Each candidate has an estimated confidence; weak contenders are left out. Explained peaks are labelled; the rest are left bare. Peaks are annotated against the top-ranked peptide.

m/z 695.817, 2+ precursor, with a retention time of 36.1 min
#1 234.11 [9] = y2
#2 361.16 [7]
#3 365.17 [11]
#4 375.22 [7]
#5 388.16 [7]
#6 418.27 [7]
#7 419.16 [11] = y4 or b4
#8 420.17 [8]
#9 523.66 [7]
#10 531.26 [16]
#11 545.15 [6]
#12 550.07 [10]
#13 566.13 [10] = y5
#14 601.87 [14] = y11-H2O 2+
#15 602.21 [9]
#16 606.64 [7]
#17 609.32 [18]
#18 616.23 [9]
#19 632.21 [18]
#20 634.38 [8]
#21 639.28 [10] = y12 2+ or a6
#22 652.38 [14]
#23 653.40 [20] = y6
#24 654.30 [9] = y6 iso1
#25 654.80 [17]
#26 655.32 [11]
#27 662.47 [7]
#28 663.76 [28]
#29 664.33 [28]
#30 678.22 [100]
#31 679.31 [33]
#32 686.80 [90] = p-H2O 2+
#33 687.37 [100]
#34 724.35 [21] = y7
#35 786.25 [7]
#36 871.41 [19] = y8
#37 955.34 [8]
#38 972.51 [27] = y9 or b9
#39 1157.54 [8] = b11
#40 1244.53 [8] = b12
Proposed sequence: IGTFTM[+15.9949]ASM[+15.9949]GQSK (confident, 99%)
Mods: oxidation on M6 and oxidation on M9 | Formula: C57H95N15O21S2 | Share of listed intensity explained: 33% | Protein's organism: Prymnesium parvum | Measured neutral mass: 1389.619 Da | Residues whose order the peaks leave open: I1-T5, M9-Q11

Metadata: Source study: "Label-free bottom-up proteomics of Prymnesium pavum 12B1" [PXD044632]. The sample originates from Prymnesium parvum. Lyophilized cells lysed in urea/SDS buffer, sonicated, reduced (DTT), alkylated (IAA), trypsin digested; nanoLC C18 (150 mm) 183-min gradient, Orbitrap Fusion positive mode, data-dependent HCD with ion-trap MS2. Sample conditions: strain: 12B1; material: lyophilized cell pellet; extract: tryptic peptides (urea/SDS lysate). The peptides come from proteins digested with trypsin. MS/MS on Orbitrap Fusion, fragmentation by CID. Fragment tolerance: 0.5 m/z.